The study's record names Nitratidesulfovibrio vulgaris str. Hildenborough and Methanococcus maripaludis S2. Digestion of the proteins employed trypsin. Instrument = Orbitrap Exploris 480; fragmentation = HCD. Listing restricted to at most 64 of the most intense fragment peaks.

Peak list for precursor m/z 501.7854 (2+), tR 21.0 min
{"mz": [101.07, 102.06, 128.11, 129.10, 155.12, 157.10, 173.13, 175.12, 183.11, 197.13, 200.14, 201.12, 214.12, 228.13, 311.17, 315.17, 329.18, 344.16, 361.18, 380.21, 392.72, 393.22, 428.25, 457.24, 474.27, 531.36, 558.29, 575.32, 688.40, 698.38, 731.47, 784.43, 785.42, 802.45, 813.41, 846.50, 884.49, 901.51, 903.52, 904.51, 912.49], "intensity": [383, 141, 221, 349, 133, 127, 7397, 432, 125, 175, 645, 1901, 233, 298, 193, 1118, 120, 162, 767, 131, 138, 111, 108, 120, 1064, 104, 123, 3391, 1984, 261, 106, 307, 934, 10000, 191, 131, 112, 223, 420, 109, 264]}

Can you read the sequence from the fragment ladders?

At charge 2+, a precursor m/z of 501.7854 gives a neutral mass of 1001.556 Da.

Beginning at water plus a proton (19.018), read the y ions from the C-terminus:
y1 175.12: +156.10 = R
y 361.18: +186.06 = a gap (could be W, or A + D, or E + G, in either order)
y 474.27: +113.09 = L/I
y 575.32: +101.05 = T
y 688.40: +113.08 = L/I
y 802.45: +114.05 = N
y 901.51: +99.06 = V
Interval from the last y ion to the full peptide (MH+): 101.05 = T

The b ladder begins at 1.007 (a proton) and is read from the N-terminus:
b2 201.12: +200.11 = a gap (could be L/I + S, or T + V, in either order)
b3 315.17: +114.05 = N
b4 428.25: +113.08 = L/I

What the steps support is TVNLTL{186.06}R; they leave the rest open. Leu and Ile weigh the same, so both are written L.

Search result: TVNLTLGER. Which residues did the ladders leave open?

Gap 186.06 -> GE (186.064)
Calculated mass 1001.551 Da; observed 1001.556 Da.

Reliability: 99%
Identified fragments: 175.12: y1 +R, 361.18: y3 +GE, 474.27: y4 +L, 575.32: y5 +T, 688.40: y6 +L, 802.45: y7 +N, 901.51: y8 +V, 201.12: b2 +TV, 315.17: b3 +N, 428.25: b4 +L, 344.16: y3-NH3, 457.24: y4-NH3, 558.29: y5-NH3, 784.43: y7-H2O, 785.42: y7-NH3, 392.72: y7-H2O 2+, 393.22: y7-NH3 2+, 884.49: y8-NH3, 183.11: b2-H2O, 173.13: a2, 200.14: int. NL-CO, 214.12: int. VN, 228.13: int. NL, 311.17: int. NLT-H2O, 329.18: int. NLT, 102.06: imm E